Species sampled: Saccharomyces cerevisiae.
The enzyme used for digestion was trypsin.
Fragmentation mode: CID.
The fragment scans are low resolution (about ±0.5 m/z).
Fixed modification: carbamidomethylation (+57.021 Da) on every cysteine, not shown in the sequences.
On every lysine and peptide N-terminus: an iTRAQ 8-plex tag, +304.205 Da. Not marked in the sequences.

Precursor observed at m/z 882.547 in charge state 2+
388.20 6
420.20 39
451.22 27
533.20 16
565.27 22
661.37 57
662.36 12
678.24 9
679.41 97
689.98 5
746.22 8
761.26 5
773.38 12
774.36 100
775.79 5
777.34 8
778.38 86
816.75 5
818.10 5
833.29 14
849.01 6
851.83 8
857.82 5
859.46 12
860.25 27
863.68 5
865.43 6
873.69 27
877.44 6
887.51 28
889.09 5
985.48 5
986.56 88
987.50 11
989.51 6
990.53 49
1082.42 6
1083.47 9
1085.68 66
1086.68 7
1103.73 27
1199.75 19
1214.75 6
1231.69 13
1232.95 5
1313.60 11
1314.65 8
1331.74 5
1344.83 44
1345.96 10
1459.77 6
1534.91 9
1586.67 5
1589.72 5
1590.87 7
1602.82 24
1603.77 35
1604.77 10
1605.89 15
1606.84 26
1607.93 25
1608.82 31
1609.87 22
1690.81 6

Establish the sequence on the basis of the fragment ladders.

A neutral mass of 1763.079 Da follows from the precursor at m/z 882.547 with charge 2+.

y series, C-terminal residue first, counted from water plus a proton (19.018):
y1 451.22: +432.20 = K(+304.21)
y2 565.27: +114.05 = N
y3 679.41: +114.14 = N
y4 778.38: +98.97 = V
y5 877.44: +99.06 = V
y6 990.53: +113.09 = L/I
y7 1103.73: +113.20 = L/I
y8 1231.69: +127.96 = Q
y9 1344.83: +113.14 = L/I
The gap from the last y ion to the whole peptide (MH+) is 419.26, which corresponds to D with the terminal +304.21

In the b series, reading runs from the N-terminus and begins at a proton (1.007):
b1 420.20: +419.19 = D with the terminal +304.21
b2 533.20: +113.00 = L/I
b3 661.37: +128.17 = Q
b4 774.36: +112.99 = L/I
b5 887.51: +113.15 = L/I
b6 986.56: +99.05 = V
b7 1085.68: +99.12 = V
b8 1199.75: +114.07 = N
b9 1313.60: +113.85 = N
Remaining mass between the last b ion and MH+ - H2O: 432.48 = K(+304.21)

DLQLIVVNNK is the matched peptide, and its calculated mass is 1763.077 Da. The ladders do not distinguish L from I.

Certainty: 99%
Explained peaks: 420.20 -> b1 | 451.22 -> y1 | 533.20 -> b2 | 565.27 -> y2 | 661.37 -> b3 | 679.41 -> y3 | 761.26 -> y4-NH3 | 774.36 -> b4 | 778.38 -> y4 | 859.46 -> a5 or y5-H2O | 873.69 -> precursor-H2O(2+) | 877.44 -> y5 | 887.51 -> b5 | 986.56 -> b6 | 987.50 -> b6 13C | 990.53 -> y6 | 1085.68 -> b7 | 1103.73 -> y7 | 1199.75 -> b8 | 1214.75 -> y8-NH3 | 1231.69 -> y8 | 1313.60 -> b9 | 1314.65 -> b9 13C | 1344.83 -> y9 | 1345.96 -> y9 13C